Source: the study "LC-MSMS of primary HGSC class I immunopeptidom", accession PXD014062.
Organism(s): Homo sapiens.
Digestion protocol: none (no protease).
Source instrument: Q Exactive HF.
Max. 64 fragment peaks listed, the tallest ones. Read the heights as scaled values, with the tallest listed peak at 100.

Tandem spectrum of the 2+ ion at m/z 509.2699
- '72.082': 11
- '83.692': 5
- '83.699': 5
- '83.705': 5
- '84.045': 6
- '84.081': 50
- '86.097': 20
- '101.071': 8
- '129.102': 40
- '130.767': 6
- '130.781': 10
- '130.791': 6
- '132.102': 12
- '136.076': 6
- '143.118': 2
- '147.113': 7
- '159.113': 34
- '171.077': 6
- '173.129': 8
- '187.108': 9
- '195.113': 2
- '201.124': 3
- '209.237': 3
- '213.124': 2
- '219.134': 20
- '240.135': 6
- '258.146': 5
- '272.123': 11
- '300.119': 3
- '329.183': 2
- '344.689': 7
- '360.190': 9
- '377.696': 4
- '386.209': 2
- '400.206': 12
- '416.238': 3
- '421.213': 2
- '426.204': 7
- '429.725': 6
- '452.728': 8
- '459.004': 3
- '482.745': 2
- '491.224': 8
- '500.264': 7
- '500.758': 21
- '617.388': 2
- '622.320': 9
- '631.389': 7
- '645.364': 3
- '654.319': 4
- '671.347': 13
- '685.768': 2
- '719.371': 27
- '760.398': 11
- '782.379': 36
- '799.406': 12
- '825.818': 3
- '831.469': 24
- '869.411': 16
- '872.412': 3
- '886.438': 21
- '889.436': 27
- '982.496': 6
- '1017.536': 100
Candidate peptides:
1. KEDRAAQSL (prob. 99%)
Theoretical neutral mass: 1016.5251 Da; Mass error: +0.2 ppm; Share of listed intensity explained: 56%; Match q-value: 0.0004; Precursor neutral mass: 1016.525 Da; Order not shown by the fragments: R4-A6
Annotated peaks:
- '72.082': 11 (?)
- '83.692': 5 (?)
- '83.699': 5 (?)
- '83.705': 5 (?)
- '84.045': 6 (E-H2O immonium)
- '84.081': 50 (K-NH3 immonium)
- '86.097': 20 (L/I immonium)
- '101.071': 8 (Q immonium)
- '129.102': 40 (?)
- '130.767': 6 (?)
- '130.781': 10 (?)
- '130.791': 6 (?)
- '132.102': 12 (y1)
- '136.076': 6 (?)
- '143.118': 2 (?)
- '147.113': 7 (?)
- '159.113': 34 (?)
- '171.077': 6 (?)
- '173.129': 8 (?)
- '187.108': 9 (?)
- '195.113': 2 (?)
- '201.124': 3 (y2-H2O)
- '209.237': 3 (?)
- '213.124': 2 (?)
- '219.134': 20 (y2)
- '240.135': 6 (b2-H2O)
- '258.146': 5 (b2)
- '272.123': 11 (?)
- '300.119': 3 (?)
- '329.183': 2 (y3-H2O)
- '344.689': 7 (?)
- '360.190': 9 (?)
- '377.696': 4 (?)
- '386.209': 2 (?)
- '400.206': 12 (b7^2)
- '416.238': 3 (?)
- '421.213': 2 (?)
- '426.204': 7 (?)
- '429.725': 6 (?)
- '452.728': 8 (?)
- '459.004': 3 (?)
- '482.745': 2 (?)
- '491.224': 8 (?)
- '500.264': 7 (precursor-H2O^2)
- '500.758': 21 (precursor-NH3^2)
- '617.388': 2 (?)
- '622.320': 9 (?)
- '631.389': 7 (?)
- '645.364': 3 (y6)
- '654.319': 4 (b6-NH3)
- '671.347': 13 (b6)
- '685.768': 2 (?)
- '719.371': 27 (?)
- '760.398': 11 (y7)
- '782.379': 36 (b7-NH3)
- '799.406': 12 (b7)
- '825.818': 3 (?)
- '831.469': 24 (?)
- '869.411': 16 (b8-NH3)
- '872.412': 3 (y8-NH3)
- '886.438': 21 (b8)
- '889.436': 27 (y8)
- '982.496': 6 (?)
- '1017.536': 100 (precursor)